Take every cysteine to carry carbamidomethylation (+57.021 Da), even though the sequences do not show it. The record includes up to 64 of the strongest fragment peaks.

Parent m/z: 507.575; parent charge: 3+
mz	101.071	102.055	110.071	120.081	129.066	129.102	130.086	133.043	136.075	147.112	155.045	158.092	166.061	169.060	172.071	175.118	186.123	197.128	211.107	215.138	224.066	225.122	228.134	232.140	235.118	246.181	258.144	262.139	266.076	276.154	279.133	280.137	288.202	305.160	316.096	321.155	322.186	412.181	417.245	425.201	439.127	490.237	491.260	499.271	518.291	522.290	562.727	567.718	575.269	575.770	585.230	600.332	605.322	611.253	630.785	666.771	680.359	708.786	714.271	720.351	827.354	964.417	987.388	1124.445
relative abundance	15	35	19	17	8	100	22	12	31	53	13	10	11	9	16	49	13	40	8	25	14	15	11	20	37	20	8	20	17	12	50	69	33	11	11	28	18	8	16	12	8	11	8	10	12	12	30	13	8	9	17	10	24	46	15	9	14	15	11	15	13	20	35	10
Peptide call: ELEGKDEDSTEIR
Match confidence: 99%
Theoretical neutral mass: 1519.7002 Da
Matched intensity: 23%
Cleavages seen: 9 of 12
Order taken from the database: E1-E3, G4-K5
What each peak is: 102.055 a1 | 158.092 y1-NH3 | 175.118 y1 | 215.138 a2 | 225.122 b2-H2O | 288.202 y2 | 417.245 y3 | 425.201 y7 2+ | 518.291 y4 | 575.269 y10 2+ | 575.770 y10 2+ isotope | 605.322 y5 | 630.785 y11-H2O 2+ | 720.351 y6 | 964.417 y8
Probably mixed in: NGQPHCLECYDK, charge 3, m/z 507.55; its peaks: 147.112 y1 | 172.071 b2 | 262.139 y2 | 585.230 y4 | 714.271 y5 | 827.354 y6 | 987.388 y7 | 1124.445 y8

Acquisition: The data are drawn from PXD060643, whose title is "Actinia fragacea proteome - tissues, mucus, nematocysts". The material is from Actinia fragacea. Digestion enzyme: trypsin. Acquisition instrument: Q Exactive HF.